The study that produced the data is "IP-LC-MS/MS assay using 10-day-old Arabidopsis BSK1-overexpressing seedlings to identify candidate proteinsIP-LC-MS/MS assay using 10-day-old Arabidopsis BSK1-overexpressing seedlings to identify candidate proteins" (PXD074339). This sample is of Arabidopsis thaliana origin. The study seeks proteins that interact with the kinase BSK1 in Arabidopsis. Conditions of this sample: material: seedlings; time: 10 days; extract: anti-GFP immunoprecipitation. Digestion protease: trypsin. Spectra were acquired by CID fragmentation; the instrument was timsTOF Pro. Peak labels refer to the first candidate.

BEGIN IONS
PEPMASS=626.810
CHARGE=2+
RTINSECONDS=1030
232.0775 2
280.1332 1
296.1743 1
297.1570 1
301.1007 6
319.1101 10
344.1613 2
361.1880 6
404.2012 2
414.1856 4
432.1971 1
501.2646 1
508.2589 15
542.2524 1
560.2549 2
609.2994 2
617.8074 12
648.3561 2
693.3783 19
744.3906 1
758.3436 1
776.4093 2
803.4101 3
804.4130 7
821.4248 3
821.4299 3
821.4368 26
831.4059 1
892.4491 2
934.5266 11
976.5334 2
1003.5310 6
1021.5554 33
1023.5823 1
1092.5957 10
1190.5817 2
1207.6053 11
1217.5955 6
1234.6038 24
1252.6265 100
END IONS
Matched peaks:
y3 361.1880
y4 508.2589
y5 693.3783
y6 821.4368
y7 934.5266
y8 1021.5554
y9 1092.5957
b2 232.0775
b3 319.1101
b4 432.1971
b5 560.2549
b7 892.4491
y3-NH3 344.1613
y6-NH3 804.4130
b3-H2O 301.1007
b4-H2O 414.1856
b5-H2O 542.2524
a4 404.2012
prec-H2O^2 617.8074
prec 1252.6265
Proposed sequence: C[Carbamidomethyl]ASIQK[Carbamidomethyl]FGER (0.45); else C[Carbamidomethyl]ASLQK[Carbamidomethyl]FGER (0.45)
Precursor neutral mass: 1251.605 Da